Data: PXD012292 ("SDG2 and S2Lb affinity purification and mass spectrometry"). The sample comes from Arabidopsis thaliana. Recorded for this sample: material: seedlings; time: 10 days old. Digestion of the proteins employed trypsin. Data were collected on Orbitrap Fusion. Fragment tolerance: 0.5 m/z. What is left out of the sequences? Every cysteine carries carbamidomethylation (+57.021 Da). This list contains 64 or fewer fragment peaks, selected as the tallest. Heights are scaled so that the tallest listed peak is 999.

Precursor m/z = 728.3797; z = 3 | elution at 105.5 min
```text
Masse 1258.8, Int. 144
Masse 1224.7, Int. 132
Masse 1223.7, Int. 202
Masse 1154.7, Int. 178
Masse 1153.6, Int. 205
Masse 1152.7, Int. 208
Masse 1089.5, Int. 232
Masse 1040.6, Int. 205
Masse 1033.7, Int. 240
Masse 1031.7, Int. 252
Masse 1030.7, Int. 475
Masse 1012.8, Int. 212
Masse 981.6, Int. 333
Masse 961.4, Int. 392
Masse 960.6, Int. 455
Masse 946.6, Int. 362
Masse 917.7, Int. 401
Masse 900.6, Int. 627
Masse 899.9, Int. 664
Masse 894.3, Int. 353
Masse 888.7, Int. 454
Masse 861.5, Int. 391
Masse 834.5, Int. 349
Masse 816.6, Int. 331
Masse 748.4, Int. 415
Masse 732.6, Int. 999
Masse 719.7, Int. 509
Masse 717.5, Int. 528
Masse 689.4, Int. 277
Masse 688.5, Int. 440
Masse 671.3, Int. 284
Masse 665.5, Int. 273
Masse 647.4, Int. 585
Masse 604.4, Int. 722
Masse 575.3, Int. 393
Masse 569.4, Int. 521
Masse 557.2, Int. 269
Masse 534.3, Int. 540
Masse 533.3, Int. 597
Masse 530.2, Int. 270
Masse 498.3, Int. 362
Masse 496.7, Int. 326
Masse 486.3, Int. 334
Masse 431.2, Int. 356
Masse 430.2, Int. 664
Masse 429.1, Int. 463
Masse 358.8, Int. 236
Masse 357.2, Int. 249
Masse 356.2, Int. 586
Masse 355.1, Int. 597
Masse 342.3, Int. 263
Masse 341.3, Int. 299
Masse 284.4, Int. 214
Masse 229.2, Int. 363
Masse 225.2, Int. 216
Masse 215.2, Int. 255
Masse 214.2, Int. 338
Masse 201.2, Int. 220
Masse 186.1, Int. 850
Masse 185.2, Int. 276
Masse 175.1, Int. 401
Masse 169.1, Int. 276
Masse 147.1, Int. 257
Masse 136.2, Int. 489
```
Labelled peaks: {"147.1": "y1 +K", "430.2": "y4 +PVS", "647.4": "y6 +CG", "748.4": "y7 +T", "861.5": "y8 +L", "960.6": "y9 +V", "1089.5": "y10 +E", "225.2": "b2 +HS", "671.3": "b6", "834.5": "b7 +Y", "981.6": "b8 +F", "1223.7": "b10 +LE", "136.2": "imm(Y)", "1224.7": "b10 13C"}
Match: HSLGYLYFLEVLTCGPVSK
Reliability: very high
Modifications: only the fixed ones
Formula: C102H155N23O28S
Calculated monoisotopic mass: 2182.1133 Da
Precursor mass error: +1.8 ppm
Matched intensity: 21%
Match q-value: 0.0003
Observed mass: 2182.117 Da
Order taken from the database: H1-S2, L3-L6, C14-G15, P16-S18